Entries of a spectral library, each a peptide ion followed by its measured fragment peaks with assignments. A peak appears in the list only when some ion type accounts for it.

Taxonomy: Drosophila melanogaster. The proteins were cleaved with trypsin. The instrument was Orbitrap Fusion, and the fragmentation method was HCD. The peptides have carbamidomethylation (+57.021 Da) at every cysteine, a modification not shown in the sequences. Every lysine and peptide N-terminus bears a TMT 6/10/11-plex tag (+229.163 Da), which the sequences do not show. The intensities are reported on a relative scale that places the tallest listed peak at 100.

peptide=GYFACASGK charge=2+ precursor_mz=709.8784
[230.170, 100.0%] [whole tag]
[287.191, 29.6%] [b1]
[376.275, 35.5%] [y1]
[422.260, 27.7%] [a2]
[433.299, 17.4%] [y2]
[450.255, 37.4%] [b2]
[520.328, 22.9%] [y3]
[569.329, 16.9%] [a3]
[591.366, 38.3%] [y4]
[597.324, 42.4%] [b3]
[668.362, 23.5%] [b4]
[751.399, 31.4%] [y5]
[800.399, 28.0%] [a5]
[822.437, 20.1%] [y6]
[828.392, 47.3%] [b5]
[969.501, 27.3%] [y7]
Certainty: very high, 99%

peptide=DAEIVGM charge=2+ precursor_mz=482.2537
[150.058, 31.3%] [y1]
[207.079, 19.3%] [y2]
[230.170, 4.5%] [whole tag]
[345.197, 7.4%] [b1]
[388.240, 5.3%] [a2]
[416.233, 14.7%] [b2]
[517.282, 16.7%] [a3]
[545.276, 100.0%] [b3]
[630.365, 12.9%] [a4]
[658.360, 37.0%] [b4]
Certainty: very high, 99%

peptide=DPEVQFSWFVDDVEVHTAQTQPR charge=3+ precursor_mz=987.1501
[110.071, 56.1%] [immonium H]
[120.081, 78.0%] [immonium F]
[159.091, 100.0%] [immonium W]
[175.119, 26.4%] [y1]
[227.102, 10.1%] [internal PE]
[228.134, 12.1%] [internal VQ]
[230.169, 54.4%] [whole tag]
[247.143, 8.8%] [internal FV]
[255.145, 16.3%] [y2-NH3]
[272.172, 9.6%] [y2]
[274.118, 10.7%] [internal SW]
[330.129, 10.1%] [internal VDD]
[345.197, 25.7%] [b1]
[460.739, 12.7%] [y8-H2O++]
[469.743, 9.7%] [y8++]
[501.277, 10.1%] [y4]
[571.293, 45.0%] [b3]
[629.336, 10.4%] [y5]
[642.367, 10.1%] [a4]
[670.360, 40.7%] [b4]
[700.372, 17.7%] [y6]
[798.419, 62.4%] [b5]
[801.420, 49.6%] [y7]
[938.477, 45.8%] [y8]
[945.489, 25.6%] [b6]
[1014.510, 34.3%] [b7-H2O]
[1032.520, 49.8%] [b7]
[1037.551, 21.8%] [y9]
[1166.590, 25.6%] [y10]
[1218.601, 10.4%] [b8]
[1265.654, 12.1%] [y11]
[1380.691, 10.4%] [y12]
[1495.709, 12.9%] [y13]
[1496.711, 18.3%] [y13 13C]
[1594.778, 9.7%] [y14]
[1595.782, 14.9%] [y14 13C]
Certainty: very high, 99%

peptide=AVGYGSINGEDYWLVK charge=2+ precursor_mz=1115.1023
[136.075, 29.8%] [immonium Y]
[159.091, 26.1%] [immonium W]
[230.170, 100.0%] [whole tag]
[273.212, 21.6%] [a1]
[301.207, 40.2%] [b1]
[372.280, 16.2%] [a2]
[376.275, 74.5%] [y1]
[400.275, 26.6%] [b2]
[457.296, 13.4%] [b3]
[475.343, 24.5%] [y2]
[588.428, 22.3%] [y3]
[592.367, 11.4%] [a4]
[620.360, 15.0%] [b4]
[677.383, 9.9%] [b5]
[736.416, 13.2%] [a6]
[746.402, 8.1%] [b6-H2O]
[764.414, 33.2%] [b6]
[774.508, 8.8%] [y4]
[877.498, 22.2%] [b7]
[937.574, 17.4%] [y5]
[991.539, 16.5%] [b8]
[1292.629, 43.7%] [b11]
[1427.703, 10.1%] [a12]
[1455.698, 12.9%] [b12]
Certainty: very high, 99%